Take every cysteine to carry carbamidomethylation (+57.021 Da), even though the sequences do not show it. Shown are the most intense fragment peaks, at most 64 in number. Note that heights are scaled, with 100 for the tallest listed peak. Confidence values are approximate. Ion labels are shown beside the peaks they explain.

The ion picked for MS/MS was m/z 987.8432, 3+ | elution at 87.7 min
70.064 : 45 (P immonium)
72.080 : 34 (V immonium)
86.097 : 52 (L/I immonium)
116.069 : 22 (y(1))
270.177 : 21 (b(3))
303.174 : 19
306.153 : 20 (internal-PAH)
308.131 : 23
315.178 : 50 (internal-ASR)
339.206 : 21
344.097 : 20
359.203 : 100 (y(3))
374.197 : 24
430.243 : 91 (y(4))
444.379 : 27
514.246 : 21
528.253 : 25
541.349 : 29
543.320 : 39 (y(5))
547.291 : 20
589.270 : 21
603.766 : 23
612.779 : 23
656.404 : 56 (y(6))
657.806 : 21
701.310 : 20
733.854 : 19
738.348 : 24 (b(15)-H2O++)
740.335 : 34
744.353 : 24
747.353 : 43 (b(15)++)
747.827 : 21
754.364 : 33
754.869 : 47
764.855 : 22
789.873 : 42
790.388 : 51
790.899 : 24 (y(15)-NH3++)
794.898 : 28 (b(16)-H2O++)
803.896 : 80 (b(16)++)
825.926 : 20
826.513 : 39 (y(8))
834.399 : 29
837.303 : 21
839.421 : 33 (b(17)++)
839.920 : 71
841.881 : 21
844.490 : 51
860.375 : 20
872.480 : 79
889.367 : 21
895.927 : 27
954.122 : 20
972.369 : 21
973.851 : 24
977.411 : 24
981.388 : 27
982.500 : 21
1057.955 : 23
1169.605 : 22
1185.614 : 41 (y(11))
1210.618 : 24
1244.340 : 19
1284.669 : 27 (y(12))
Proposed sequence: VAVPAHAGLTADCTELAVDDEGLLLASRP
Confidence in the match: probable, 90%
Mods: only the fixed ones | Formula: C127H209N35O44S | Monoisotopic mass: 2960.4913 Da | Mass error: +5.5 ppm | Bond coverage: 11 of 28 | Protein: Electron transfer flavoprotein alpha subunit (fixB, I3R5W2) | Precursor neutral mass: 2960.508 Da | Peptide ends: one end was not made by the enzyme

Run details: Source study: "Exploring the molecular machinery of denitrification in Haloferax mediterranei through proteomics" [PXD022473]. Sample species: Haloferax mediterranei ATCC 33500. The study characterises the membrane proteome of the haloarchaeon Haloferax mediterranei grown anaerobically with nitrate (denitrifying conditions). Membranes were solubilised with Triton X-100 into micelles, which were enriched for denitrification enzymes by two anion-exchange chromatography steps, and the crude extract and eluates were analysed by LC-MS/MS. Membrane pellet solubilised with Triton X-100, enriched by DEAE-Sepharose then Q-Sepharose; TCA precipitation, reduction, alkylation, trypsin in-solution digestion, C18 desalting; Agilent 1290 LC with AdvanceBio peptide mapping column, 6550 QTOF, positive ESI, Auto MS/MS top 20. Experimental condition: strain: R-4 (ATCC 33500); material: membrane fraction (detergent micelles); genotype: wild type; treatment: anaerobic with 50 mM nitrate (denitrifying); time: 6 days anaerobic incubation; medium: 20% salt water with 0.5% yeast extract; extract: Triton X-100 solubilised membrane proteins; method: reversed-phase peptide LC, positive ESI QTOF, Auto MS/MS. Proteolysis: trypsin. The peptide ions were fragmented by CID.